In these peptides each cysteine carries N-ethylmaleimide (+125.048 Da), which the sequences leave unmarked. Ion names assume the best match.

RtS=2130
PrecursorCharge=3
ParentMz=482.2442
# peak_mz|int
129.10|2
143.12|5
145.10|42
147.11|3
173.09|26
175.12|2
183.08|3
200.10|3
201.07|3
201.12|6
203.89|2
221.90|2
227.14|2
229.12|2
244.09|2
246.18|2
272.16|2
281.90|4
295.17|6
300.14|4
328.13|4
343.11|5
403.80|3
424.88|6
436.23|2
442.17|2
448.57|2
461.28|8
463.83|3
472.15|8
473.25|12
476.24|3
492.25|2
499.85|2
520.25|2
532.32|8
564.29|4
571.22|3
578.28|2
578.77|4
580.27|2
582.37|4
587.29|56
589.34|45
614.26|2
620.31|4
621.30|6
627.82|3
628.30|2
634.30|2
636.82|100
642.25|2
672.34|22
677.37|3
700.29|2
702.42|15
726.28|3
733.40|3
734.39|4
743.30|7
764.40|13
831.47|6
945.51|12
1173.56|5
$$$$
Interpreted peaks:
m/z 147.11: y(1) +K
m/z 461.28: y(4) +GTR
m/z 532.32: y(5) +A
m/z 589.34: y(6) +G
m/z 295.17: y(6)²⁺
m/z 702.42: y(7) +L
m/z 831.47: y(8) +E
m/z 945.51: y(9) +N
m/z 1173.56: y(10) +C
m/z 587.29: y(10)²⁺
m/z 636.82: y(11)²⁺ +V
m/z 424.88: y(11)³⁺
m/z 672.34: y(12)²⁺ +A
m/z 173.09: b(2) +TA
m/z 272.16: b(3) +V
m/z 614.26: b(5) +CN
m/z 743.30: b(6) +E
m/z 129.10: y(1)-H2O
m/z 578.28: y(10)-H2O²⁺
m/z 578.77: y(10)-NH3²⁺
m/z 627.82: y(11)-H2O²⁺
m/z 628.30: y(11)-NH3²⁺
m/z 145.10: a(2)
m/z 476.24: precursor-H2O³⁺
m/z 244.09: int NE
m/z 300.14: int VC-CO
m/z 328.13: int VC
m/z 343.11: int CN
m/z 442.17: int VCN
m/z 472.15: int CNE
m/z 571.22: int VCNE
Candidate: TAVCNELGAGTRK
Match confidence: 0.99
PTMs: only the fixed ones; Molecular formula: C59H101N19O21S; Explained intensity: 79%

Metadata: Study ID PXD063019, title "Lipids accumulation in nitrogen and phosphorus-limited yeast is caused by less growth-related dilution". The study covers Yarrowia lipolytica and Rhodotorula toruloides. Experimental condition: strain: IFO0880; material: cells; method: label-free data-dependent acquisition, Orbitrap Fusion Lumos. Proteins were digested with trypsin. Fragmentation used: HCD.